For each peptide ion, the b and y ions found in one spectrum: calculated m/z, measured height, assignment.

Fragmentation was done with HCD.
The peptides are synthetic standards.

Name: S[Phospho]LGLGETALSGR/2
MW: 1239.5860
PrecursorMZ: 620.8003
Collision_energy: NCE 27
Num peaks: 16
175.119 6 y1
232.140 3 y2
281.090 15 b2
319.172 14 y3
338.111 26 b3
432.257 12 y4
451.195 2 b4
452.248 7 y9^2
480.759 8 y10^2
503.294 11 y5
537.301 2 y11^2
604.341 32 y6
733.384 22 y7
790.405 100 y8
903.489 37 y9
960.511 24 y10

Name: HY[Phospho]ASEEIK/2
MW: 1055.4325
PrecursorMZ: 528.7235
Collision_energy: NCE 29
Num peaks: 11
147.113 52 y1
260.197 50 y2
381.096 24 b2
389.239 3 y3
452.133 10 b3
605.314 3 y5
668.208 19 b5
676.351 19 y6
797.250 100 b6
910.334 41 b7
919.381 26 y7

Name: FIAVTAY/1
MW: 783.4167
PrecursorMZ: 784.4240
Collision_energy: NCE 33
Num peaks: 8
182.081 10 y1
253.118 10 y2
261.160 70 b2
332.197 100 b3
354.166 5 y3
431.265 6 b4
532.313 5 b5
603.350 2 b6

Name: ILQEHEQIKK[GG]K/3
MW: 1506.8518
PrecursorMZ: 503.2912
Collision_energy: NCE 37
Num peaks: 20
147.113 21 y1
227.175 23 b2
355.234 3 b3
389.251 100 y2
444.269 4 y6^2
484.277 12 b4
512.799 82 y7^2
517.346 57 y3
577.320 37 y8^2
621.336 1 b5
630.430 31 y4
641.349 37 y9^2
681.380 2 b10^2
697.891 75 y10^2
750.378 2 b6
758.488 25 y5
878.437 18 b7
887.531 40 y6
1024.590 25 y7
1153.632 13 y8

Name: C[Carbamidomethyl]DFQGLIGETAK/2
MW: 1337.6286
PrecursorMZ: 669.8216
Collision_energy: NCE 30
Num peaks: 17
147.113 9 y1
218.150 8 y2
276.065 89 b2
319.198 20 y3
423.133 42 b3
448.240 6 y4
505.262 60 y5
551.192 7 b4
608.213 5 b5
618.346 40 y6
721.297 5 b6
731.430 13 y7
788.451 100 y8
834.381 2 b7
916.510 27 y9
1063.578 33 y10
1178.605 7 y11

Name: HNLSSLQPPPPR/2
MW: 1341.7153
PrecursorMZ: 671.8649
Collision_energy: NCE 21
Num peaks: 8
252.109 50 b2
365.193 17 b3
563.330 100 y5
691.389 17 y6
780.400 83 b7
978.537 33 y9
1091.621 50 y10
1205.664 17 y11

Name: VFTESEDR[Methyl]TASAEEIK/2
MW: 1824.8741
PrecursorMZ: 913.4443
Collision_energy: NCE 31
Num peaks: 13
147.113 55 y1
247.144 43 b2
260.197 62 y2
389.239 14 y3
518.282 14 y4
675.331 23 y12^2
790.376 23 y14^2
863.910 19 y15^2
1150.537 19 b10
1308.607 13 b12
1437.649 19 b13
1566.692 100 b14
1679.776 43 b15

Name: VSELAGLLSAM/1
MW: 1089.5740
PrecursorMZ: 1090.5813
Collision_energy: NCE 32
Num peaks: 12
150.058 18 y1
187.108 15 b2
221.095 15 y2
308.127 15 y3
316.150 51 b3
421.212 8 y4
429.234 37 b4
500.271 29 b5
557.293 100 b6
670.377 83 b7
783.461 15 b8
870.493 3 b9

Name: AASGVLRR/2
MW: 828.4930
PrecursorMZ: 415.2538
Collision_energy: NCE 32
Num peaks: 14
143.081 48 b2
175.119 100 y1
230.114 10 b3
287.135 5 b4
300.701 5 y5^2
344.217 32 y6^2
379.735 46 y7^2
386.203 7 b5
444.304 12 y3
543.373 4 y4
600.394 11 y5
655.389 13 b7
687.426 21 y6
758.463 5 y7

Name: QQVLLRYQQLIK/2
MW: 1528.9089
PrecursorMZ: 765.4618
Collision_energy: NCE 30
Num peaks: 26
147.113 61 y1
257.124 44 b2
260.197 61 y2
356.193 18 b3
373.281 22 y3
451.266 10 b7^2
469.277 7 b4
501.340 12 y4
515.296 14 b8^2
579.325 100 b9^2
629.398 7 y5
635.867 58 b10^2
637.403 7 y10^2
692.409 20 b11^2
701.432 10 y11^2
738.462 12 b6
792.461 9 y6
901.525 16 b7
948.562 12 y7
1029.584 25 b8
1061.647 19 y8
1157.643 40 b9
1174.731 32 y9
1270.727 61 b10
1273.799 38 y10
1383.811 43 b11

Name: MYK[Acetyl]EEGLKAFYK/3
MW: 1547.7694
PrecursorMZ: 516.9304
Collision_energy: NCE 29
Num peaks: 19
147.113 10 y1
295.111 6 b2
310.176 9 y2
328.692 3 y5^2
413.745 7 y7^2
457.245 4 y3
465.217 5 b3
478.266 5 y8^2
511.255 6 b8^2
528.282 9 y4
542.787 13 y9^2
546.773 2 b9^2
594.259 1 b4
627.840 100 y10^2
656.377 5 y5
709.372 99 y11^2
826.482 8 y7
955.525 11 y8
1084.567 15 y9